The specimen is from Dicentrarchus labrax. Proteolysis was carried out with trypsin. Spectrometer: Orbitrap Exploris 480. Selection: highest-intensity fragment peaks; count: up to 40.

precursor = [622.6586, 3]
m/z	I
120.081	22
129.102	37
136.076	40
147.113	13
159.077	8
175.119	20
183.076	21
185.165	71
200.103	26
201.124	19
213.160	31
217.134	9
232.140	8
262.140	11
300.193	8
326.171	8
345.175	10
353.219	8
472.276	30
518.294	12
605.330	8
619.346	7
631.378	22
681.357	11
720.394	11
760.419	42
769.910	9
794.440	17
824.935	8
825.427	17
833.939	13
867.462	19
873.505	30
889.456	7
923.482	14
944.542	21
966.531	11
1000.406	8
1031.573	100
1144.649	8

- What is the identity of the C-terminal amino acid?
  It is lysine (K).

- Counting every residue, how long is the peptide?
  The peptide is 16 residues long.

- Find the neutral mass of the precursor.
  Taking the proton mass 1.00728 off the m/z and then multiplying by 3 gives 1864.954 Da.

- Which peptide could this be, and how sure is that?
  AQQDLSEKVFTFPLDK
Estimated confidence: almost certain, 99%

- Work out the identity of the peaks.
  {"120.08": "immonium F", "129.10": "y1-H2O", "147.11": "y1", "183.08": "b2-NH3", "200.10": "b2", "262.14": "y2", "326.17": "int. PLD", "345.18": "int. SEK", "472.28": "y4", "619.35": "y5", "720.39": "y6", "769.91": "y13++", "824.94": "y14-H2O++", "825.43": "y14-NH3++", "833.94": "y14++", "867.46": "y7", "889.46": "y15-NH3++", "966.53": "y8"}

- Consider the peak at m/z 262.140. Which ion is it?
  What appears at m/z 262.140 is y2, namely the last 2 residues (DK), charge 1+.

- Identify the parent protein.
  Pentraxin family member (LOC127373085, A0A8C4HUZ1), residues 17 to 32.

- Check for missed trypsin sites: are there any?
  The missed-cleavage count is 1, with no cut after K8.

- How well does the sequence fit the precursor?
  The expected m/z is 622.6596, making the error -1.7 ppm.